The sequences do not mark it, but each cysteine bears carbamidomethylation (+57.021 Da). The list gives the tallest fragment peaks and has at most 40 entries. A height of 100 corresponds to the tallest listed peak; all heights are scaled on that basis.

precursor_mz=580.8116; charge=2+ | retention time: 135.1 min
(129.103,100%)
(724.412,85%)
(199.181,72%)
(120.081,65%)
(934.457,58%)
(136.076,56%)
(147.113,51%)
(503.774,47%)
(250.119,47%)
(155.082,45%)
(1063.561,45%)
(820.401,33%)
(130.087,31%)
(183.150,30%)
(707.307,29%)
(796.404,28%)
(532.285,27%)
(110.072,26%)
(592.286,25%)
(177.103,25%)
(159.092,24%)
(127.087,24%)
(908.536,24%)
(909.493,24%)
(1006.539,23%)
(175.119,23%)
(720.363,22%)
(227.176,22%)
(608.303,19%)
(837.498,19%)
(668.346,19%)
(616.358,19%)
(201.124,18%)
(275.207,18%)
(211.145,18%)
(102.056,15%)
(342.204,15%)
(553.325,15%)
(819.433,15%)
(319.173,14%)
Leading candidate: PGPLQDMFKK
Estimated confidence: almost certain
Other candidates: none
Modified residues: none; Molecular formula: C53H85N13O14S; Calculated mass: 1159.6060 Da; Backbone bonds with an ion: 8 of 9; Taxon: Homo sapiens; Specificity: one end was not made by the enzyme; Residues whose order the peaks leave open: M7-F8
Peaks accounted for:
147.113 y1
275.207 y2
668.346 y5
796.404 y6
909.493 y7
1006.539 y8
503.774 y8++
1063.561 y9
532.285 y9++
155.082 b2
608.303 b6
129.103 y1-H2O
130.087 y1-NH3
127.087 a2
120.081 imm. F

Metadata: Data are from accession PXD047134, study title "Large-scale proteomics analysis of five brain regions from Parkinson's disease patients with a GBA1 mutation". The sample was obtained from Homo sapiens. Experimental condition: material: brain tissue; clinical group: idiopathic Parkinson's disease. The digest was prepared with trypsin. Fragmentation was carried out by HCD, with Q Exactive HF as the instrument.